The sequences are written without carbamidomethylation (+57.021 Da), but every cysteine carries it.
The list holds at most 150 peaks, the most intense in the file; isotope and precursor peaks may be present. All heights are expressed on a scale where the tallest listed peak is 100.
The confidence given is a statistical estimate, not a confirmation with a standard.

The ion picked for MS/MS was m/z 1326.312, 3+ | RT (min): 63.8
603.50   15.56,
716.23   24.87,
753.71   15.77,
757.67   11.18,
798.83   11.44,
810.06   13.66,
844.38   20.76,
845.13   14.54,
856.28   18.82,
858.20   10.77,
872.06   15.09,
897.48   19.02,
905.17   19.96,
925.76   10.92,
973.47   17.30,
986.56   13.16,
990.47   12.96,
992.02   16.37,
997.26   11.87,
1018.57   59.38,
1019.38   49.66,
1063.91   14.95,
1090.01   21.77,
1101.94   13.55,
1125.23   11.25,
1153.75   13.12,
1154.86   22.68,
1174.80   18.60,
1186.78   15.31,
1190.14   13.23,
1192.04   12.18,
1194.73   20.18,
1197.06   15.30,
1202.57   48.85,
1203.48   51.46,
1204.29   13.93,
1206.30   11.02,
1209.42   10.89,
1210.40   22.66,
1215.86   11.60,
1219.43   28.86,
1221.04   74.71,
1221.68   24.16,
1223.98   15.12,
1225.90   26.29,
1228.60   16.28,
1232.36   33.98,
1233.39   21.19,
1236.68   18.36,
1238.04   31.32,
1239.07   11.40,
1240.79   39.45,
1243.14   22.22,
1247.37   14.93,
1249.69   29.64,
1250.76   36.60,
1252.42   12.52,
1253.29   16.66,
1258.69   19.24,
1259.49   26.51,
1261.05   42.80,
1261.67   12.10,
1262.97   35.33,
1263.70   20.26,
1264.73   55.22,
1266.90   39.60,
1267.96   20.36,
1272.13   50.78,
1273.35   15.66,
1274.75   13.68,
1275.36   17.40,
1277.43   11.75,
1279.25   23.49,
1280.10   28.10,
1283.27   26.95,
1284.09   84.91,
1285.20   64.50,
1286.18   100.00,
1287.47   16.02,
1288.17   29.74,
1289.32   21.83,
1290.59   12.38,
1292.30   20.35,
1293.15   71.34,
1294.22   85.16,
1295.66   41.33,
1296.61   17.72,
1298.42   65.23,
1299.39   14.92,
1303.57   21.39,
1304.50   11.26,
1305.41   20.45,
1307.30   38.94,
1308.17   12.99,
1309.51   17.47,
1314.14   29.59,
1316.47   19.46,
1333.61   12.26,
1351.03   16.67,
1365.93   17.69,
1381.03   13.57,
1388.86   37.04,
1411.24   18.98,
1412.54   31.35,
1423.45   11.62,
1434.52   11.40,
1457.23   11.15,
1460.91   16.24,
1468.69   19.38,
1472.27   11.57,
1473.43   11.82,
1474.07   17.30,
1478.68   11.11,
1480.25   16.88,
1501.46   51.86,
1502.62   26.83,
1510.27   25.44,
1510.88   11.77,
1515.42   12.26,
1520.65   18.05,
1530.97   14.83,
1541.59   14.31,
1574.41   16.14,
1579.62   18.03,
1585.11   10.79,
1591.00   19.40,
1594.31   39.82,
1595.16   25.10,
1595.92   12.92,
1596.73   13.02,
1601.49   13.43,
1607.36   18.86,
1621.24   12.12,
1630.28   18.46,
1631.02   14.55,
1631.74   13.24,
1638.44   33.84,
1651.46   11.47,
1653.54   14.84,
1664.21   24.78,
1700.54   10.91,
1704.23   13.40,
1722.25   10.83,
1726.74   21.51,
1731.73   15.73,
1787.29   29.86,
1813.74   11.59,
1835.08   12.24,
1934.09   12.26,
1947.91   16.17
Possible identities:
1) EWSLGESPAGGEEQDKQNANSQLSTLFVEKPQTGSVK at M+1	low
Neutral mass: 3975.914 Da (M+1 peak)
Annotation: y7 at 716.23 | y8 at 844.38 | y9 at 973.47 | y22 2+ at 1202.57 | y35 3+ at 1221.04 | b23 2+ at 1228.60 | b24 2+ at 1272.13 | y25 2+ at 1388.86 | y28 2+ at 1510.27 | y14 at 1520.65 | y30 2+ at 1594.31 | b30 2+ at 1631.02 | y34 2+ at 1787.29

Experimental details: Enzymatic digestion was performed using trypsin. Tandem mass spectra were obtained by CID. The fragment scans are low resolution (about ±0.5 m/z).